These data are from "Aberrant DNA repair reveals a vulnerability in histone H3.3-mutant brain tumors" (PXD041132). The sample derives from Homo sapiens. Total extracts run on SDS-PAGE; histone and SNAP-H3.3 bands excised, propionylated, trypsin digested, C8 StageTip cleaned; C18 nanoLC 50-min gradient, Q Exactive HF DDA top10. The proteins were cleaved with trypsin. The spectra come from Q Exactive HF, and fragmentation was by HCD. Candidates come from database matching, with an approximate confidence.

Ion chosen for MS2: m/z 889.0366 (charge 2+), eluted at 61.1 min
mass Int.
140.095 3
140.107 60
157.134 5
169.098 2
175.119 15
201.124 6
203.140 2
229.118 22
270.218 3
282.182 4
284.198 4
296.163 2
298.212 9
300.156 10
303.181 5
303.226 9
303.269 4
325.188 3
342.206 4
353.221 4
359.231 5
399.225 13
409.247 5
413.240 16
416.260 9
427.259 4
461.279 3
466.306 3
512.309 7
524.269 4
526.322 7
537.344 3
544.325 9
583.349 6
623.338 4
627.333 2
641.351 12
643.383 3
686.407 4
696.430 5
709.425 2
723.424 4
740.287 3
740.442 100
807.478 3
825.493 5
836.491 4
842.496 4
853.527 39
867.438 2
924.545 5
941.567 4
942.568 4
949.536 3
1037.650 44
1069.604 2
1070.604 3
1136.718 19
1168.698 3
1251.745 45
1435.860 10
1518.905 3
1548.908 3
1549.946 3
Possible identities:
1. VEIK[Propionyl]DVK[Propionyl]LPVQLQR (0.90)
PTMs: propionylation on K4 and propionylation on K7 | Formula: C81H141N21O23 | Theoretical neutral mass: 1776.0509 Da | Error: +4.3 ppm | Bonds covered: 12 of 13 | Neutral mass: 1776.059 Da
Ions assigned:
  740.442 y6
  1251.745 y10
  1037.650 y8
  853.527 y7
  229.118 b2
  1136.718 y9
  413.240 internal IK[Propionyl]D
  175.119 y1
  399.225 internal K[Propionyl]DV
  641.351 b5
  300.156 internal K[Propionyl]D
  1435.860 y11
  416.260 y3
  298.212 internal IK[Propionyl]
  544.325 y4
  526.322 b4
  512.309 internal IK[Propionyl]DV
  583.349 internal K[Propionyl]DVK[Propionyl]
  201.124 a2
  303.181 y2
  924.545 b7
  623.338 b5-H2O
  427.259 y7++
  723.424 y6-NH3
  284.198 internal VK[Propionyl]
  342.206 b3
  836.491 y7-NH3
  325.188 internal PVQ
  643.383 y5
  270.218 internal IK[Propionyl]-CO
  709.425 y11-H2O++